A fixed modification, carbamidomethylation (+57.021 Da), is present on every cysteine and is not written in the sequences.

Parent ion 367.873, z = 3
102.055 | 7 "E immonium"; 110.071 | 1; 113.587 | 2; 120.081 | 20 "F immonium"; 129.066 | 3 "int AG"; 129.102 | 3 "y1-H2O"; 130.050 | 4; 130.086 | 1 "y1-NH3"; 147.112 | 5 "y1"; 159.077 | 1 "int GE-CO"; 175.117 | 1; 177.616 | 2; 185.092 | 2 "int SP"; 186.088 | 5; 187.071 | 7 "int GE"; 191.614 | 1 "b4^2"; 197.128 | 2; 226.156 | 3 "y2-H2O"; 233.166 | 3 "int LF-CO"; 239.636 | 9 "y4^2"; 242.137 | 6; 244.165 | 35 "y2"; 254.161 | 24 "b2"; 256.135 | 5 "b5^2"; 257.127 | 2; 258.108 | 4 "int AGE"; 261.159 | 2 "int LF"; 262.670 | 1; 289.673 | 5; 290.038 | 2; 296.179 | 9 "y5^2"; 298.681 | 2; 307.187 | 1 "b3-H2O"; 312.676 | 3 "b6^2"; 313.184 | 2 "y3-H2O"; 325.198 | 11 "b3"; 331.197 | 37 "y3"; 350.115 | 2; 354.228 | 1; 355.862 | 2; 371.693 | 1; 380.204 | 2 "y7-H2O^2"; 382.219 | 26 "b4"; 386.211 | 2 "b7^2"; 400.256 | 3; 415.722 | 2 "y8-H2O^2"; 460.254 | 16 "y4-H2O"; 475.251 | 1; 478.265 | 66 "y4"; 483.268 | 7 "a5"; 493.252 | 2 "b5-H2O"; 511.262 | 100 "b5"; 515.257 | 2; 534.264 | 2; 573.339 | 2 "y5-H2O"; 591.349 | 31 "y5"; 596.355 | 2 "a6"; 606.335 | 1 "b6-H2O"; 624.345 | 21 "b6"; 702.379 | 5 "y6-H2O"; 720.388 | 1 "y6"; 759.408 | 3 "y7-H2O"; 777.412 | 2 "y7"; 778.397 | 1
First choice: RPAGELFSPK, probability 0.99
Modifications: none
Chemical formula: C50H80N14O14
Calculated monoisotopic mass: 1100.5978 Da
Intensity explained: 91%
Precursor neutral mass: 1100.597 Da
Residues whose order the peaks leave open: R1-P2

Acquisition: Sample conditions: run type: standard. Fragmentation: HCD. Material: synthetic peptides.